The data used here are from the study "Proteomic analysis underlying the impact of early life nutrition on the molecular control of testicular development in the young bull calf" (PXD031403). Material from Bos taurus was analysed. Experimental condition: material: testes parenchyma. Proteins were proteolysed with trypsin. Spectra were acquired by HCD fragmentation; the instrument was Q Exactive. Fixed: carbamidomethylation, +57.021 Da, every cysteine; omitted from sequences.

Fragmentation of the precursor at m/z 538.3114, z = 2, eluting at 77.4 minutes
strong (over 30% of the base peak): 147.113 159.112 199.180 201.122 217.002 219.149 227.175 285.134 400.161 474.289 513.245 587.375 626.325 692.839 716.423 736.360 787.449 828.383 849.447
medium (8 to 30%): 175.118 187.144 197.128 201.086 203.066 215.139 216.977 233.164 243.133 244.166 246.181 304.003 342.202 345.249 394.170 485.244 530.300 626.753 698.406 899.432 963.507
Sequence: LLINFVNDK [very likely, 90%]
Modified residues: none
Calculated mass: 1074.6073 Da
Bonds covered: 3 of 8
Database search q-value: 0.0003
Taxon: Bos taurus
Interpreted peaks:
m/z 199.180: a2
m/z 849.447: y7
m/z 147.113: y1
m/z 227.175: b2
m/z 736.360: y6
Looks chimeric with: FHDIISDAEIEVVK [z=3] - y2 246.181, b2 285.134, y3 345.249, b3 400.161, y4 474.289, b4 513.245, y5 587.375, b5 626.325, y6 716.423, b7 828.383, b8 899.432